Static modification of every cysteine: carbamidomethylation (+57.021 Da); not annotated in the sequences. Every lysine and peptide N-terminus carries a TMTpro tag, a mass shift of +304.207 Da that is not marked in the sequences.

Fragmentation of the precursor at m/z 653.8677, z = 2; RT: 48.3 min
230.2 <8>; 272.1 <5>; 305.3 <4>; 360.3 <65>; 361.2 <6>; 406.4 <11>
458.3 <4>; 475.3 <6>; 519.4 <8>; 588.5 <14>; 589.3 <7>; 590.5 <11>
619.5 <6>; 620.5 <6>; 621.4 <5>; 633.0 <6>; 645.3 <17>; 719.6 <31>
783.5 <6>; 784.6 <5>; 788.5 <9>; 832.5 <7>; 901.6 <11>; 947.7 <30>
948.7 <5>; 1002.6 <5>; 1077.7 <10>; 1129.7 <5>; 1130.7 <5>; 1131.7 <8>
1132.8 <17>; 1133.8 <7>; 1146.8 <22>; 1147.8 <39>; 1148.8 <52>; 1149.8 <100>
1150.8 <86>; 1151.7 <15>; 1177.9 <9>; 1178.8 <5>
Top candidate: TLAEIN[+0.9840]ANR (confidence 0.98)
Precursor error: -0.4 ppm
Share of listed intensity explained: 38%
Cleavages seen: 7 of 8
Source protein: Cytoplasmic dynein 1 intermediate chain 2 (DYNC1I2, Q13409)
Position in protein: 617-625
Organism: Homo sapiens
Precursor neutral mass: 1305.721 Da
Assigned peaks:
272.1  y2-NH3
360.3  y3
361.2  y3 M+1
406.4  b1
458.3  y4-NH3
475.3  y4
519.4  b2
588.5  y5
589.3  y5 M+1
590.5  b3
719.6  b4
788.5  y7
832.5  b5
901.6  y8
947.7  b6
948.7  b6 M+1
1132.8  b8
1133.8  b8 M+1

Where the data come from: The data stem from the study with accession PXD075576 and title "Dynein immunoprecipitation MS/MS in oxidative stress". The biological material was derived from Homo sapiens. Digestion: trypsin. Instrument used: Orbitrap Eclipse. Fragmentation used: HCD. Low-resolution MS/MS; allow 0.5 m/z on fragment masses.